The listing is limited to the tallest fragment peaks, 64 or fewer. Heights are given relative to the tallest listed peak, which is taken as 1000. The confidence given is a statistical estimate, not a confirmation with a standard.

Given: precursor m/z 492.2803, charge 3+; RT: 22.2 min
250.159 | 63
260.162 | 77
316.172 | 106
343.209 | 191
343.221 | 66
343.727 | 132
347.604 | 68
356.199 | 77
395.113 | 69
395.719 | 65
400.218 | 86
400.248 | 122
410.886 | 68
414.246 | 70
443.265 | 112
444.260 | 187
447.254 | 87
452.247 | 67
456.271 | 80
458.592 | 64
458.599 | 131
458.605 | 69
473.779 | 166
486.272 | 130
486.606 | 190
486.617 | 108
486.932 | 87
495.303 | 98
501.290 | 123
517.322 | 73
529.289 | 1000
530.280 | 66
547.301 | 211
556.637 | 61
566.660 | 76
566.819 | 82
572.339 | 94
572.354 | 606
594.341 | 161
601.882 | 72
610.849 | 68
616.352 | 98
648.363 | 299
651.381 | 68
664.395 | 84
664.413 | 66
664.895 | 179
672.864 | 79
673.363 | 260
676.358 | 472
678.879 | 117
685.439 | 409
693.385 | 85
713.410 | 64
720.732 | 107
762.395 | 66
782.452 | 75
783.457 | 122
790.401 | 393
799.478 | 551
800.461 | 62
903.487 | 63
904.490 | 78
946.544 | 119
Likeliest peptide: RSVWFNLKRPAT
Estimated confidence: near certain
Cleavages seen: 8 of 11; Observed mass: 1473.819 Da; Order not shown by the fragments: R1-S2, P10-T12
Ions assigned:
b3+ 343.209
y6++ 343.221
y7++ 400.248
y4+ 444.260
b7++ 452.247
y8++ 473.779
prec-H2O+++ 486.272
prec-NH3+++ 486.606
b4+ 529.289
y9++ 566.819
y5+ 572.354
b9++ 594.341
y10++ 616.352
a5+ 648.363
b5+ 676.358
y6+ 685.439
y7-NH3+ 782.452
b6+ 790.401
y7+ 799.478
b7+ 903.487
y8+ 946.544

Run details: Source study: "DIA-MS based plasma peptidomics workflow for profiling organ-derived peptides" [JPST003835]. Sampled organism(s): Mus musculus. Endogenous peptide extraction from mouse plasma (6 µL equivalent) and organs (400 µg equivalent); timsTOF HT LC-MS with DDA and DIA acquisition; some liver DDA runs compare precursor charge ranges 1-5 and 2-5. Sample conditions: material: liver; extract: endogenous peptide extract. The peptides were measured without protease digestion. Recorded on timsTOF HT.